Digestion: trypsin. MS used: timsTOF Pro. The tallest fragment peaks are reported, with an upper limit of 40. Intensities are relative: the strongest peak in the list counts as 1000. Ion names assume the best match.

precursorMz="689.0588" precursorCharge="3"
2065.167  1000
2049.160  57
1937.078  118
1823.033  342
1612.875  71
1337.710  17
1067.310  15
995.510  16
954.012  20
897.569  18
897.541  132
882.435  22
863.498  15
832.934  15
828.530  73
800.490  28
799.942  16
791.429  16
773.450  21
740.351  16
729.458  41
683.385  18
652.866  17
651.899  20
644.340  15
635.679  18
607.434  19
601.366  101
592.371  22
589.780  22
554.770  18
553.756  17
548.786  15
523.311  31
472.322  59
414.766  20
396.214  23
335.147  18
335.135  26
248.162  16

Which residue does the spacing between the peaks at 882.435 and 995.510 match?
The difference is 113.075, which corresponds to leucine or isoleucine (L/I), residue mass 113.084.

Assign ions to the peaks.
| m/z | ion |
|---|---|
| 472.322 | y4+ |
| 601.366 | y5+ |
| 729.458 | y6+ |
| 828.530 | y7+ |
| 414.766 | y7++ |
| 592.371 | y10++ |
| 1612.875 | y14+ |
| 863.498 | y15++ |
| 1823.033 | y16+ |
| 1937.078 | y17+ |
| 882.435 | b8+ |
| 995.510 | b9+ |
| 683.385 | parent-NH3+++ |
| 2065.167 | parent+ |

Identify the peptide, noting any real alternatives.
KNPLGQEDIEIVKEIIAR
ID confidence: 99%